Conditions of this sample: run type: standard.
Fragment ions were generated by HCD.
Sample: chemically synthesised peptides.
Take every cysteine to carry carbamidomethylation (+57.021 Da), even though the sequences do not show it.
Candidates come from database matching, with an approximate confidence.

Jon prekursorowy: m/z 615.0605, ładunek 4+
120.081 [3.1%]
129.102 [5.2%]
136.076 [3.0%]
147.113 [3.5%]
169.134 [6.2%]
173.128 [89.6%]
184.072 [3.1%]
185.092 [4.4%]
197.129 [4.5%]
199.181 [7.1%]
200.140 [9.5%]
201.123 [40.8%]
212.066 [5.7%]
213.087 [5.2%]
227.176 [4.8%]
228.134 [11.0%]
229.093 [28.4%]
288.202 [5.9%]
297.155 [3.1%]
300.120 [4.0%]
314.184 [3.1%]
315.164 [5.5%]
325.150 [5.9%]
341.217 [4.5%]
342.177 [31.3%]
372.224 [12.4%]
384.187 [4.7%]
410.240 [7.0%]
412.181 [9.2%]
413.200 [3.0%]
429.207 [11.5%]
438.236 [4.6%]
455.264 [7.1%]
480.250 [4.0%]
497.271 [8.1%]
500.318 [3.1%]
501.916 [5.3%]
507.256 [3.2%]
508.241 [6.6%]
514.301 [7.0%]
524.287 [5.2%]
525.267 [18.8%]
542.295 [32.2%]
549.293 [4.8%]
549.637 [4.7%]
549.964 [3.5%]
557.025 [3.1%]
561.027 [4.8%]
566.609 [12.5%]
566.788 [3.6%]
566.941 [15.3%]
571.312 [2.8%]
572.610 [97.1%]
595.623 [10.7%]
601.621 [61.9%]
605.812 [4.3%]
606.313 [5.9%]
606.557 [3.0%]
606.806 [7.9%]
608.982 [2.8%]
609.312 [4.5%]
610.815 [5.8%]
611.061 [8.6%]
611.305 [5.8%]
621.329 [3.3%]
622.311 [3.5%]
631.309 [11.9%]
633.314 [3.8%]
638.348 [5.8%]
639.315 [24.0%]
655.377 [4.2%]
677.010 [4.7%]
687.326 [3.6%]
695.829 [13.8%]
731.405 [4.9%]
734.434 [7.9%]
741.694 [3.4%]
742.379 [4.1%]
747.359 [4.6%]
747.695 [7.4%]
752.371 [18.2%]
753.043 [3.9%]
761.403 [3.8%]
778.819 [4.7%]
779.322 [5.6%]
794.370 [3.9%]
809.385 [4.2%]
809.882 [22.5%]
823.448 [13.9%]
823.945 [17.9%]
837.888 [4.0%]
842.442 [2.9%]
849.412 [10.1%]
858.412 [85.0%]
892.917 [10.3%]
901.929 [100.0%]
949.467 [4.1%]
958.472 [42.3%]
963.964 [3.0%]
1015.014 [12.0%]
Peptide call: SLNNLISPDLEECHTPHKPQK 0.99
Calculated monoisotopic mass: 2456.2118 Da; Matched intensity: 76%; Bond coverage: 15 of 20; Measured neutral mass: 2456.213 Da
Peak assignments:
- y1-H2O, 129.10
- y1, 147.11
- a2, 173.13
- int(SP), 185.09
- int(LI-CO), 199.18
- int(LN-CO), 200.14
- b2, 201.12
- int(PD), 213.09
- int(LI), 227.18
- int(LN), 228.13
- int(NN), 229.09
- b3-H2O, 297.16
- int(SPD), 300.12
- b3, 315.16
- int(NLI), 341.22
- int(LNN), 342.18
- y3, 372.22
- b4-NH3, 412.18
- int(ISPD), 413.20
- b4, 429.21
- int(LNNL), 455.26
- y4, 500.32
- y12^3, 501.92
- a5, 514.30
- b5-H2O, 524.29
- b5-NH3, 525.27
- b5, 542.30
- y9^2, 566.79
- y14^3, 572.61
- y15^3, 601.62
- y10^2, 631.31
- b6-NH3, 638.35
- y16^3, 639.32
- b6, 655.38
- y17^3, 677.01
- y11^2, 695.83
- y6, 734.43
- y12^2, 752.37
- y19^3, 753.04
- y13^2, 809.88
- y14-H2O^2, 849.41
- y14^2, 858.41
- y15-H2O^2, 892.92
- y15^2, 901.93
- y16-H2O^2, 949.47
- y16^2, 958.47
- y17^2, 1015.01